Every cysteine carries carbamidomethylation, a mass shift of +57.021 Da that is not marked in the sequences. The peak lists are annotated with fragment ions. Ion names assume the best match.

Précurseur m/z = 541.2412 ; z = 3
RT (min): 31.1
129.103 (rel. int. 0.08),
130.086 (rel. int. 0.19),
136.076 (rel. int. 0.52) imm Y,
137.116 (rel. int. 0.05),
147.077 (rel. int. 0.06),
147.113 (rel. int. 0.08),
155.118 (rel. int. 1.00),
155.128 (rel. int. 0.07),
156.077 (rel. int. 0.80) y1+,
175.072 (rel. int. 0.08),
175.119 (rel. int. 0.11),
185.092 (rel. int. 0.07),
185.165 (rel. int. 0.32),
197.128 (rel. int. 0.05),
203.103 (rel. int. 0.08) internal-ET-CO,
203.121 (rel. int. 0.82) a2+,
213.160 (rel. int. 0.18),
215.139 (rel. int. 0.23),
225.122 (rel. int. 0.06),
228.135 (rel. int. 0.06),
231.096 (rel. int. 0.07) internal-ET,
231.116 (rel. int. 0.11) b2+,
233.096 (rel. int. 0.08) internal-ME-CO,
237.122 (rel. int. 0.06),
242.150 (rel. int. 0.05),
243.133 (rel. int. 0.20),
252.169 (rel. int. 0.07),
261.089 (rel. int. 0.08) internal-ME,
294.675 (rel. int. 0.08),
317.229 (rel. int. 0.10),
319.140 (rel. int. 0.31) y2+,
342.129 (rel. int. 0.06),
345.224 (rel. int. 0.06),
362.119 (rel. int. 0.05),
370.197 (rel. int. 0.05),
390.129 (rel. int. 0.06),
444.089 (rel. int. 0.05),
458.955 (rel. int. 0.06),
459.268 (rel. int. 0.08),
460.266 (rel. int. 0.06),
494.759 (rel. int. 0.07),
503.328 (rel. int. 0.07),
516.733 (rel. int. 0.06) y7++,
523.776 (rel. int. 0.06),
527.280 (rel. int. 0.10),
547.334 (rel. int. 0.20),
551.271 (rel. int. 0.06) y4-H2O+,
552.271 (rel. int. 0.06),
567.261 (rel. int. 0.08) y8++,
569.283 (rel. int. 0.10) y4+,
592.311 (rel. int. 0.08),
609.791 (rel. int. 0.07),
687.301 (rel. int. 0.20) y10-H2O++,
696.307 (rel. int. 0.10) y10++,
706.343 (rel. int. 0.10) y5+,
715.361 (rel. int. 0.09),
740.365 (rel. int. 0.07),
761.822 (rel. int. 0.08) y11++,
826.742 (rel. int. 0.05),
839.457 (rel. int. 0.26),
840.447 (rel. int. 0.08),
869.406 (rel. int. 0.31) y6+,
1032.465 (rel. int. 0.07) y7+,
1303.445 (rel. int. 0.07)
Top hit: VMEETYYHHIYH
Reliability: 99%
Mods: none
Calculated monoisotopic mass: 1620.7031 Da
Bond coverage: 9 of 11
Protein match: Protein adenylyltransferase FICD (FICD, Q9BVA6)
Neutral mass: 1620.702 Da

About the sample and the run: Organism: Homo sapiens. HEK cell lysates AMPylated in vitro with HYPE variants and alkyne ATP probe, enrichment and tryptic digestion, LC-MS/MS on a Q Exactive. Sample details: method: LC-MS/MS Q Exactive. The peptide ions were fragmented by HCD.